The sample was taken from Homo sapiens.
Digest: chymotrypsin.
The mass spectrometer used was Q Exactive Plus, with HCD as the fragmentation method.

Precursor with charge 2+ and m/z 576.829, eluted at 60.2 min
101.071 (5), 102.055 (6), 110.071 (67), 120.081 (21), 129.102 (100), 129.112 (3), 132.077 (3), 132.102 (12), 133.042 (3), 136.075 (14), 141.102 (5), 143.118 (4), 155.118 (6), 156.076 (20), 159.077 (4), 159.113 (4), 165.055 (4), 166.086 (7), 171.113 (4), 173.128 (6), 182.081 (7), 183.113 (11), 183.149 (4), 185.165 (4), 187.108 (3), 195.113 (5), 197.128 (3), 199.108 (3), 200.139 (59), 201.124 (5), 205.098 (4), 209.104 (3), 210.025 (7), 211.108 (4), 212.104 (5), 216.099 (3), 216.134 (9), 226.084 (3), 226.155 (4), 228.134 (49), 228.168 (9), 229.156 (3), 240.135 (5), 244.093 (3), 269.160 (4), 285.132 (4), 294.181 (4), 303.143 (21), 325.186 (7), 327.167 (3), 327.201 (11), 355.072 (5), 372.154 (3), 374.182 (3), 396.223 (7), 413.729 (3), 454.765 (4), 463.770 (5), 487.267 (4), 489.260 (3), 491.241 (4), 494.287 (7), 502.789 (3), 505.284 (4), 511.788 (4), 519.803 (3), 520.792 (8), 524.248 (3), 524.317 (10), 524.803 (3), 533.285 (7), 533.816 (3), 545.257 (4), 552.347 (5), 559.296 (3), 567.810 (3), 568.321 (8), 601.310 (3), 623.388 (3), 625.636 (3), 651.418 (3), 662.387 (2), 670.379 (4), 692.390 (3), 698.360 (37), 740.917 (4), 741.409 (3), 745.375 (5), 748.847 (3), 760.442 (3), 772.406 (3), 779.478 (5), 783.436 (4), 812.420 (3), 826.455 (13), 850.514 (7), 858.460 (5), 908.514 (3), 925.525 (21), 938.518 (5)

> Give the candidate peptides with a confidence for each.
NIVKPNIAHF
Est. probability: 0.99
Other possibilities: -

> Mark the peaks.
166.09: y1
303.14: y2
374.18: y3
487.27: y4
601.31: y5
698.36: y6
826.46: y7
413.73: y7(2+)
925.53: y8
519.80: y9(2+)
228.13: b2
327.20: b3
552.35: b5
779.48: b7
850.51: b8
494.29: b9(2+)
285.13: y2-18
211.11: b2-17
325.19: b6-17(2+)
200.14: a2
568.32: p-17(2+)
209.10: internal-AH
212.10: internal-PN
226.16: internal-KP
228.17: internal-VK
396.22: internal-PNIA
533.29: internal-PNIAH
110.07: imm. H
120.08: imm. F

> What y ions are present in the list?
y1, y2, y3, y4, y5, y6, y7, y8 and y9.

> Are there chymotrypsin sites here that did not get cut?
There are none.

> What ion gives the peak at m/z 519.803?
You are looking at y9(2+) at m/z 519.803, which corresponds to the last 9 residues (IVKPNIAHF), charge 2+.

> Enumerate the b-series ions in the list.
b2, b3, b5, b7, b8 and b9.